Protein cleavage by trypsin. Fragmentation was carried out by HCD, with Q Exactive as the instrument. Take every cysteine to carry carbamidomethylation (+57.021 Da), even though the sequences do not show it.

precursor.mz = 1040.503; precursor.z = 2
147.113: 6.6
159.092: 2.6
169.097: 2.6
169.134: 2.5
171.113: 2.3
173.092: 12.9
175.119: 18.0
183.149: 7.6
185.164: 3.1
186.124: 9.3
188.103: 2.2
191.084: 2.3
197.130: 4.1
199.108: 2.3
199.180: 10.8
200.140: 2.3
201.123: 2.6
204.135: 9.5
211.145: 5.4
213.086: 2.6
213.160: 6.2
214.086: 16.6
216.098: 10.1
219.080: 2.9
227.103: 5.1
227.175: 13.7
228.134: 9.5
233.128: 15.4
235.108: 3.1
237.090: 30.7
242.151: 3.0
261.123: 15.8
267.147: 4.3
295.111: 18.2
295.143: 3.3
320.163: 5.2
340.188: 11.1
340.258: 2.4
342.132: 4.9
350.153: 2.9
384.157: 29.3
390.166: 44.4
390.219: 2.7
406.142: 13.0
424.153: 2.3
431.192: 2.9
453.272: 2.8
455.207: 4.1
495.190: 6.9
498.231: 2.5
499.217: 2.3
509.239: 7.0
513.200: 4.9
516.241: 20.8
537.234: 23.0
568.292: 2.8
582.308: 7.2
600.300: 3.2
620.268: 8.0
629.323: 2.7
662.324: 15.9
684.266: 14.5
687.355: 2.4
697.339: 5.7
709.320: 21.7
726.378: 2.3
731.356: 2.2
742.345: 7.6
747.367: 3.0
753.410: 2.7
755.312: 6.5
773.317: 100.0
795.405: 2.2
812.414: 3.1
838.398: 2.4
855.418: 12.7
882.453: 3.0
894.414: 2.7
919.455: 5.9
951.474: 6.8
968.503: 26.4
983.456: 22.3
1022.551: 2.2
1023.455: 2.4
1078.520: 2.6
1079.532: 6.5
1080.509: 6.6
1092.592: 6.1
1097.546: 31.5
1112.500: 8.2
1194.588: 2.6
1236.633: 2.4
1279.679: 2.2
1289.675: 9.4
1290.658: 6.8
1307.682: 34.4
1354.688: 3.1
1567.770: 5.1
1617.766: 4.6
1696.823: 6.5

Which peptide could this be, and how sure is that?
TNGKDPELLEPIPYEFM[+15.9949]A, 0.99

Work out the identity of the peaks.
y2	237.090
y3	384.157
y4	513.200
y6	773.317
y8	983.456
y9	1112.500
b2	216.098
b5	516.241
b7	742.345
b8	855.418
b9	968.503
b10	1097.546
b11	1194.588
b12	1307.682
b15	1696.823
y2-CH4SO	173.092
y2-H2O	219.080
y3-CH4SO	320.163
y4-H2O	495.190
y6-CH4SO	709.320
y6-H2O	755.312
y8-CH4SO	919.455
b5-H2O	498.231
b5-NH3	499.217
b8-NH3	838.398
b9-NH3	951.474
b10-H2O	1079.532
b10-NH3	1080.509
b12-H2O	1289.675
b12-NH3	1290.658
a2	188.103
internal PI-CO	183.149
internal GK	186.124
internal PE-CO	199.108
internal LL-CO	199.180
internal PI	211.145
internal DP	213.086
internal PE	227.103
internal LL	227.175
internal PY-CO	233.128
internal PY	261.123
internal FM[+15.9949]	295.111
internal PEL	340.188
internal DPE	342.132
internal PYE	390.166
internal EFM[+15.9949]-H2O	406.142
internal EFM[+15.9949]	424.153
internal PELL	453.272
internal PYEF	537.234
internal PIPYE	600.300
internal PYEFM[+15.9949]	684.266
internal PIPYEF	747.367

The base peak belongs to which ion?
The peak at m/z 773.317 is assigned to y6, which represents the last 6 residues (PYEFMA), charge 1+.

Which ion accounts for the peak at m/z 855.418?
The ion at m/z 855.418 is b8, corresponding to the first 8 residues (TNGKDPEL), charge 1+.

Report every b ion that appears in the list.
b2, b5, b7, b8, b9, b10, b11, b12 and b15.

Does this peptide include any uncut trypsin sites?
The enzyme failed to cut after K4, giving a count of 1.